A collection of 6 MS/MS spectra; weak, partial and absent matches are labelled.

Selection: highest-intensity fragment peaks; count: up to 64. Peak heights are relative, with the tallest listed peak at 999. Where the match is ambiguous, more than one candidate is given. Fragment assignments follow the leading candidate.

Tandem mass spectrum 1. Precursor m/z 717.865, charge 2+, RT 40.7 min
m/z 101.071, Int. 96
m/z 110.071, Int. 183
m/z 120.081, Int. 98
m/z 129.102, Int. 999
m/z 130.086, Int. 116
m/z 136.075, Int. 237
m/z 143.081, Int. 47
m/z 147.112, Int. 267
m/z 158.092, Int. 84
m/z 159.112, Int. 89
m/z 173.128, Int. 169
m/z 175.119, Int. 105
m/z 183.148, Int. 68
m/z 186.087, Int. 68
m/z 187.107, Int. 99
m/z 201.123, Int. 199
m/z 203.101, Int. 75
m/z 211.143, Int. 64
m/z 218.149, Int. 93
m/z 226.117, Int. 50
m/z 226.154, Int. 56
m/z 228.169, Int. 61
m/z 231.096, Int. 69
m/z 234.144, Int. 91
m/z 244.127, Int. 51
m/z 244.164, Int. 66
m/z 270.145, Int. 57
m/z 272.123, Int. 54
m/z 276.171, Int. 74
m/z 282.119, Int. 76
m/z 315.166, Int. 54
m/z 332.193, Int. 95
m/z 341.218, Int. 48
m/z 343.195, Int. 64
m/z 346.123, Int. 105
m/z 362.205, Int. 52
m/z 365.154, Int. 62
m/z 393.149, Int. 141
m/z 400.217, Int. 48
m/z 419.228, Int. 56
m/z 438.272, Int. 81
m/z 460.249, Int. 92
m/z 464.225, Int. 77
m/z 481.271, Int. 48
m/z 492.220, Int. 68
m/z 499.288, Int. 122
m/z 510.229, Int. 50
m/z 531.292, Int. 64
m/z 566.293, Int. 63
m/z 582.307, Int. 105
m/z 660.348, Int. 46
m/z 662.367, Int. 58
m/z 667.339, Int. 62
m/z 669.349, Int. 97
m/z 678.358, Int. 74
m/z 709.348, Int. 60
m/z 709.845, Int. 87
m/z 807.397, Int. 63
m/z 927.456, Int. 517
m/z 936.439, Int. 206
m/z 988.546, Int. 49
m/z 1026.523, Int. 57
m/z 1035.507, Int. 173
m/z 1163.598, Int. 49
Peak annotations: 120.081 [F immonium], 129.102 [y1-H2O], 130.086 [y1-NH3], 147.112 [y1], 201.123 [y2-NH3], 218.149 [y2], 244.127 [a3], 272.123 [b3], 315.166 [y3-NH3], 332.193 [y3], 400.217 [b4], 460.249 [y5], 481.271 [b5-H2O], 499.288 [b5], 531.292 [y6], 582.307 [y11++], 660.348 [y13++], 678.358 [y7], 709.348 [p-NH3++], 709.845 [p-NH3++ 13C], 807.397 [y8], 936.439 [y9], 1035.507 [y10], 1163.598 [y11]
Best match: N(+0.98)GVKVEEFAGANAK
Match probability: 99%
Other candidates: none

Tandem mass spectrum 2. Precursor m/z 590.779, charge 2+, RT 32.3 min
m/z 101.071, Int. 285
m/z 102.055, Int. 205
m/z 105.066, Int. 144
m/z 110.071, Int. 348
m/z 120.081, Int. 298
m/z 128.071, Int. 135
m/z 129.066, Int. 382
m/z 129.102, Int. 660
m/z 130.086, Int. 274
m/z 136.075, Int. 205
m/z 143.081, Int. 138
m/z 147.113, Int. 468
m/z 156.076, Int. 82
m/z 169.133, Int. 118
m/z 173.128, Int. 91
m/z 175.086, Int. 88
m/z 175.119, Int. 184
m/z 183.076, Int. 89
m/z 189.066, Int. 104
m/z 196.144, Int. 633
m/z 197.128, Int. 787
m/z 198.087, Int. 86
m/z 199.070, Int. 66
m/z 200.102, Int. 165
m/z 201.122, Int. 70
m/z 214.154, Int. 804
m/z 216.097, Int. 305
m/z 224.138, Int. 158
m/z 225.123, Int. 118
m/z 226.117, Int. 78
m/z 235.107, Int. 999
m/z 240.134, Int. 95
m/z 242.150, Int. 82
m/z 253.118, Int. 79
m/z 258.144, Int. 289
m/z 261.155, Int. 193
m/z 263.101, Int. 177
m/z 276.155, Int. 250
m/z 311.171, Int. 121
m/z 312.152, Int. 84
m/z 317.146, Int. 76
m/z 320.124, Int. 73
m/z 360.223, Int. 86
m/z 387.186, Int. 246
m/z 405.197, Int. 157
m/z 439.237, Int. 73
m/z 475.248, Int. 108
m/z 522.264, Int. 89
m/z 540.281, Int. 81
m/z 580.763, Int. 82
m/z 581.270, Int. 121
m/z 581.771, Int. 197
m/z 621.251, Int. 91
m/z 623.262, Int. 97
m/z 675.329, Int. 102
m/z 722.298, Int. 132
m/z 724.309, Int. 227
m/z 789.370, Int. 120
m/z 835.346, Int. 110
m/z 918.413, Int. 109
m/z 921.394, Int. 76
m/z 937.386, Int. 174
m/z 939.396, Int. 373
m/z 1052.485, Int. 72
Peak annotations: 101.071 [a1], 102.055 [E immonium], 129.102 [y1-H2O], 130.086 [y1-NH3], 147.113 [y1], 214.154 [a2], 224.138 [b2-H2O], 225.123 [b2-NH3], 242.150 [b2], 258.144 [y2-H2O], 276.155 [y2], 311.171 [b3-H2O], 312.152 [b3-NH3], 317.146 [internal SQT], 387.186 [y3-H2O], 405.197 [y3], 540.281 [b5-H2O], 581.771 [p-H2O++], 623.262 [y4], 724.309 [y5], 835.346 [y6-NH3], 921.394 [y7-H2O], 939.396 [y7], 1052.485 [y8]
Best match: QISQTW(+31.99)EEK
Match probability: 90%
Other candidates: none

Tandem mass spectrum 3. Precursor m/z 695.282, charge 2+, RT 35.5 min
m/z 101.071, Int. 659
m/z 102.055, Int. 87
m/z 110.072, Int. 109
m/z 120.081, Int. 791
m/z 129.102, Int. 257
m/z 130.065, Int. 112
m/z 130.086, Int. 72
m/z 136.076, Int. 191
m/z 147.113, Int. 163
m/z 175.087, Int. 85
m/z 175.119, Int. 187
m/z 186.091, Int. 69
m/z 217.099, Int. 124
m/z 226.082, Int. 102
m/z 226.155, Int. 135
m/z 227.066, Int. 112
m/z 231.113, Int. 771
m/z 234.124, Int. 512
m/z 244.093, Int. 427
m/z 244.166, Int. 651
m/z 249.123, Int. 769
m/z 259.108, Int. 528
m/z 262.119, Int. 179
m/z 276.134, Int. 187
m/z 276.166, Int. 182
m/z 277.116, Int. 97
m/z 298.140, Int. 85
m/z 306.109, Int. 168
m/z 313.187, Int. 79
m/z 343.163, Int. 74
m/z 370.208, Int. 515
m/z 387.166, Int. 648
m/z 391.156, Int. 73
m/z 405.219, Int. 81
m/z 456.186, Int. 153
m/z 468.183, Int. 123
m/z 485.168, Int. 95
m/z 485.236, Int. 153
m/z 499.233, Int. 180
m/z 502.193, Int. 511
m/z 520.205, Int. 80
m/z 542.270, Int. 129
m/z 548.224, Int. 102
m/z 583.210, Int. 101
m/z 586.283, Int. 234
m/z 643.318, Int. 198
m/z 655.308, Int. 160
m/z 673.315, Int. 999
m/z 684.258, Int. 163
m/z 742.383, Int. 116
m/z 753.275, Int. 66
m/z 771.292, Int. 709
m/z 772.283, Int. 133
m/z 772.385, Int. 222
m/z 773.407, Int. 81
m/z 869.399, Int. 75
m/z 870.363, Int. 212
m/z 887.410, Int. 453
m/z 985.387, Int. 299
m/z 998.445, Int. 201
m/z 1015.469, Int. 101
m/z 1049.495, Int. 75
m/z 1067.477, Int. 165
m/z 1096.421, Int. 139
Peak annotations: 101.071 [Q immonium], 102.055 [a1], 120.081 [F immonium], 129.102 [y1-H2O], 130.086 [y1-NH3], 147.113 [y1], 226.155 [y2-H2O], 244.093 [internal QD], 244.166 [y2], 249.123 [a2], 259.108 [b2-H2O], 276.134 [internal FQ], 277.116 [b2], 313.187 [y3-H3PO4], 343.163 [internal QDV], 370.208 [y4-H3PO4], 387.166 [b3-H2O], 468.183 [y4], 485.236 [y5-H3PO4], 502.193 [b4-H2O], 520.205 [b4], 548.224 [y10-H2O++], 583.210 [y5], 586.283 [y6-H3PO4], 673.315 [y7-H3PO4], 684.258 [y6], 753.275 [y7-H2O], 771.292 [y7], 772.385 [y8-H3PO4], 870.363 [y8], 887.410 [y9-H3PO4], 985.387 [y9], 1015.469 [y10-H3PO4], 1096.421 [y10-NH3]
Best match: EFQDVSTDGS(+79.97)PK
Match probability: 99%
Other candidates: none

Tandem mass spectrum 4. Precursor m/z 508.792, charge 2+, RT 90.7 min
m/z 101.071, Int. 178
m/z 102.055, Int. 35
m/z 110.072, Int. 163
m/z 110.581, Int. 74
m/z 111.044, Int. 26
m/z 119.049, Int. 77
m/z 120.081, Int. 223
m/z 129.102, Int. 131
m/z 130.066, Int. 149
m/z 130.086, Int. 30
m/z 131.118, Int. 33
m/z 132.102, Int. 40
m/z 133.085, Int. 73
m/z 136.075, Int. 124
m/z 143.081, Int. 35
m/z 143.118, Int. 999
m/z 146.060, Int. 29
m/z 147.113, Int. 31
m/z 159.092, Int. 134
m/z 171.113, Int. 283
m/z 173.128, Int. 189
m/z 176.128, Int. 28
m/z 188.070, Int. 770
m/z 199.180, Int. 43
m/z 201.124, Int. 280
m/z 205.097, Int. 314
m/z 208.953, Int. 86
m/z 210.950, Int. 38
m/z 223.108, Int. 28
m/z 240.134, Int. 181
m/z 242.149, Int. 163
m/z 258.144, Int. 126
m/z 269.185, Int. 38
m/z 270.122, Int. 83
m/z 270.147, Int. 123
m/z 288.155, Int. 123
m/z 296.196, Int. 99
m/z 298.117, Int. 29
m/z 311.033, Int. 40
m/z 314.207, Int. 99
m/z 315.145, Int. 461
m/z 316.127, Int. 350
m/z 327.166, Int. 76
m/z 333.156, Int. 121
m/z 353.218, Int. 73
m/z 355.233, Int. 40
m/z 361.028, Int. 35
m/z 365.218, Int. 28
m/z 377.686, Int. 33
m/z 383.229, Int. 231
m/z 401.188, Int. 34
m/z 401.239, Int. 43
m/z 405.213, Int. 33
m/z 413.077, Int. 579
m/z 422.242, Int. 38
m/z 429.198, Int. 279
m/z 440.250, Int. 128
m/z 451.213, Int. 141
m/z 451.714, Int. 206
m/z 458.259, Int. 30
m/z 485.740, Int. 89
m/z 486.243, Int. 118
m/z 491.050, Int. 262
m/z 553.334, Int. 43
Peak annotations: 101.071 [Q immonium], 143.118 [a2], 159.092 [W immonium], 171.113 [b2], 205.097 [y1], 240.134 [b3-H2O], 258.144 [b3], 270.147 [internal SLS-H2O], 288.155 [internal SLS], 296.196 [internal ISL-H2O], 314.207 [internal ISL], 315.145 [y2-H2O], 316.127 [y2-NH3], 333.156 [y2], 353.218 [b4-H2O], 355.233 [internal LIQ], 401.239 [internal ISLS], 440.250 [b5-H2O], 458.259 [b5], 553.334 [b6-H2O]
Best match: GISLSLIQW
Match probability: 99%
Other candidates: none

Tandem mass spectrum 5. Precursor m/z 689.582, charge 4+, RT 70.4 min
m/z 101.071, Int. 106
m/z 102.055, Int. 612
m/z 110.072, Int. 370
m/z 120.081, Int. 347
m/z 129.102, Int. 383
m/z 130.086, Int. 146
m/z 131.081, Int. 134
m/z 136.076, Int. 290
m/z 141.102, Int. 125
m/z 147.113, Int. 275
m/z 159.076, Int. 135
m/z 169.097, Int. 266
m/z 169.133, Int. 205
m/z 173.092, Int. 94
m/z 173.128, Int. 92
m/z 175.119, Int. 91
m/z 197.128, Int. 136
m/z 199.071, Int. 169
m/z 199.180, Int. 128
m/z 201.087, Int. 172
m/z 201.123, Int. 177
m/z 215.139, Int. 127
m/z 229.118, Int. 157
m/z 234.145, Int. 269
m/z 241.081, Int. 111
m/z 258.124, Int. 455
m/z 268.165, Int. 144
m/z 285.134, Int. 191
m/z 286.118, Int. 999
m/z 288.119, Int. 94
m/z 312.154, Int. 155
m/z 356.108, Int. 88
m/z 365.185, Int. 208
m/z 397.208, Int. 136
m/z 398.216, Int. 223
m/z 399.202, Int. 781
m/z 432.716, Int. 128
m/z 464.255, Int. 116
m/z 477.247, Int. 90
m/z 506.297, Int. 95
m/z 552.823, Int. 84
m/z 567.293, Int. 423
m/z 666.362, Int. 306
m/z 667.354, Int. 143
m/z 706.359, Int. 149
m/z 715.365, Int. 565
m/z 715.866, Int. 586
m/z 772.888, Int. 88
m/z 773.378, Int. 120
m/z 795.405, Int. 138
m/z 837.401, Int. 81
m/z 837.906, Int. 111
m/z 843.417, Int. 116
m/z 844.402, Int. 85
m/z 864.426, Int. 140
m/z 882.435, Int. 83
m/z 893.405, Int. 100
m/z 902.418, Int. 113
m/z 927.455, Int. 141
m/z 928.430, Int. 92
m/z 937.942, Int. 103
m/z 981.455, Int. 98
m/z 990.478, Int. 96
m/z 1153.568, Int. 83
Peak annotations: -
Best match: unidentified

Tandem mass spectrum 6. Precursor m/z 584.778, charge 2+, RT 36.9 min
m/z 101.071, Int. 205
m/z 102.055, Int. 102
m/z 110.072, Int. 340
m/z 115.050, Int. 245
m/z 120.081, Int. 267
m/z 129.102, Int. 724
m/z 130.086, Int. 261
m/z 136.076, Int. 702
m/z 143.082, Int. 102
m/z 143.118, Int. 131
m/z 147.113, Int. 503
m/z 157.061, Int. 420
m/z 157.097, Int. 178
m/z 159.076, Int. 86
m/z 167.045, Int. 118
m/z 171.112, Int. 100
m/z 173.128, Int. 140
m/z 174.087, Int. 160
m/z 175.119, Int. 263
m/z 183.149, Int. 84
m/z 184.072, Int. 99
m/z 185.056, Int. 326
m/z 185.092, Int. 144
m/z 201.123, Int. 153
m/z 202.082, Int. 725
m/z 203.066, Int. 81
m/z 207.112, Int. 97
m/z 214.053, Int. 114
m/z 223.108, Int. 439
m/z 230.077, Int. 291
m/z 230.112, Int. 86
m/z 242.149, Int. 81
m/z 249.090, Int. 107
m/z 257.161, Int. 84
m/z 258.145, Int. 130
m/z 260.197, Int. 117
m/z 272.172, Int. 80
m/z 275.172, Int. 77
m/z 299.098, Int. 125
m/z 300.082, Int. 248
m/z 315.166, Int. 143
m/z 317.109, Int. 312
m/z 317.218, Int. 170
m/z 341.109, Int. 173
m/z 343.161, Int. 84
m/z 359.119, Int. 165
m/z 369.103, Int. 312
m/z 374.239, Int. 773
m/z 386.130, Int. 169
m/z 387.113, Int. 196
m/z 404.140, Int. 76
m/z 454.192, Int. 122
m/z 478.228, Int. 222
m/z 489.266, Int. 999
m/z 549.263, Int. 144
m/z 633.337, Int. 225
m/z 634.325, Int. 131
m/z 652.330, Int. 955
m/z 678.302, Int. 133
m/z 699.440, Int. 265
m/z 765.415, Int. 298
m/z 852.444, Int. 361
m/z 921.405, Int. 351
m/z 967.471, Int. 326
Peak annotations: 115.050 [internal GG], 129.102 [y1-H2O], 130.086 [y1-NH3], 136.076 [Y immonium], 143.118 [internal GL-CO], 147.113 [y1], 171.112 [internal GL], 173.128 [internal SL-CO], 174.087 [a2], 184.072 [b2-H2O], 185.056 [b2-NH3], 201.123 [internal SL], 202.082 [b2], 203.066 [internal DS], 230.077 [internal ND], 260.197 [y2], 299.098 [b3-H2O], 300.082 [b3-NH3], 317.109 [b3], 317.218 [y3], 343.161 [internal N(+0.98)GGL], 374.239 [y4], 386.130 [b4-H2O], 387.113 [b4-NH3], 404.140 [b4], 489.266 [y5], 652.330 [y6], 765.415 [y7], 852.444 [y8], 967.471 [y9]
Best match: SNDSLYN(+0.98)GGLK
Match probability: 99%
Other candidates: none

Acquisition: The sample is from Drosophila melanogaster. Protein cleavage by trypsin. Measured on Q Exactive (HCD).